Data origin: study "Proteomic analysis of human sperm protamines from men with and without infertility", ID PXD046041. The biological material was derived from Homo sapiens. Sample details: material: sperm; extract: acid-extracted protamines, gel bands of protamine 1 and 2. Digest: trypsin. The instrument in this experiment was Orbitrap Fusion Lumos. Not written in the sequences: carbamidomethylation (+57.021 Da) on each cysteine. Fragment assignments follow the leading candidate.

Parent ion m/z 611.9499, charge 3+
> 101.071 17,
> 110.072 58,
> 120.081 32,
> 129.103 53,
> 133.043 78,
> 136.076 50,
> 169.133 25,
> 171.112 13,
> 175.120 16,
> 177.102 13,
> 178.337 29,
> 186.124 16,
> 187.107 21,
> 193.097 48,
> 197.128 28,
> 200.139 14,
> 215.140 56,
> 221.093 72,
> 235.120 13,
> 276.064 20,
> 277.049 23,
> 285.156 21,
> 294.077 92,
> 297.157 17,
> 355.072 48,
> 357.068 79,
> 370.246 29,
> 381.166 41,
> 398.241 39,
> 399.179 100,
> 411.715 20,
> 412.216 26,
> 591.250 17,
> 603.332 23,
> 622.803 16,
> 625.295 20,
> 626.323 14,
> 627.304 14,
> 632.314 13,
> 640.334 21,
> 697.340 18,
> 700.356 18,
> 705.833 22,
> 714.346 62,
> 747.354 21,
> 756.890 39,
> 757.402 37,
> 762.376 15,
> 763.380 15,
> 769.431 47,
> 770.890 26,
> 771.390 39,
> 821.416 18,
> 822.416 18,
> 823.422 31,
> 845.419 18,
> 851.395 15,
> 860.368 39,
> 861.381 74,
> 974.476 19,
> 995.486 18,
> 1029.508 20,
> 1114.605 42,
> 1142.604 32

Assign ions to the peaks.
399.179 b(3), 294.077 y(2), 133.043 Imm-C(cam), 714.346 b(12)++, 110.072 Imm-H, 136.076 Imm-Y, 381.166 b(3)-H2O, 860.368 b(7), 771.390 b(13)++ isotope, 120.081 Imm-F, 770.890 b(13)++, 705.833 b(12)-NH3++, 747.354 y(6), 276.064 y(2)-H2O, 974.476 y(8), 591.250 y(5), 851.395 y(14)-H2O++, 762.376 b(13)-NH3++

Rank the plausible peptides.
NFHPSYNINRPSICD
P(correct): 99%

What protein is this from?
Piercer of microtubule wall 1 protein (PIERCE1, Q5BN46), residues 122 to 136.